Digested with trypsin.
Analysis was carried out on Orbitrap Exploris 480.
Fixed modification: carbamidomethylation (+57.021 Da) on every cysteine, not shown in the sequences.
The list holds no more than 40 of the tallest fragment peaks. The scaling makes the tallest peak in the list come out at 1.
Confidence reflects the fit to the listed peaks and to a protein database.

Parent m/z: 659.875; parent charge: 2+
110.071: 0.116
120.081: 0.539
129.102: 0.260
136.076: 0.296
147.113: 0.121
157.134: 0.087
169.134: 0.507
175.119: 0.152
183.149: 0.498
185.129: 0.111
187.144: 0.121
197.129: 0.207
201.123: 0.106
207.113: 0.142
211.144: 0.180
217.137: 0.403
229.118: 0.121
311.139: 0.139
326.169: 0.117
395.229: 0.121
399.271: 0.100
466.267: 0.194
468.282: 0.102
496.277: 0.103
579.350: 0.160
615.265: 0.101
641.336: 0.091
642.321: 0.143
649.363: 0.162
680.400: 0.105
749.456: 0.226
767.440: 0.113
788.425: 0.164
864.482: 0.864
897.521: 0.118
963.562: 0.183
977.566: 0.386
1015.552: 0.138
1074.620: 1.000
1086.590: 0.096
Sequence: IMPIDGLIAFTK (0.99)
Mods: none; Monoisotopic mass: 1317.7366 Da; Share of listed intensity explained: 63%; Cleavages seen: 8 of 11; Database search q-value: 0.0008; Measured neutral mass: 1317.735 Da; Specificity: one end was not made by the enzyme; Residues whose order the peaks leave open: I1-M2, G6-L7, F10-T11
Annotation:
1074.620: y10
864.482: y8
120.081: immonium F
183.149: int PI-CO
217.137: a2
977.566: y9
129.102: y1-H2O
749.456: y7
466.267: y4
211.144: int PI
579.350: y5
147.113: y1
395.229: y3
229.118: int ID
326.169: int PID
185.129: int IA
201.123: int ID-CO
496.277: int PIDGL
157.134: int IA-CO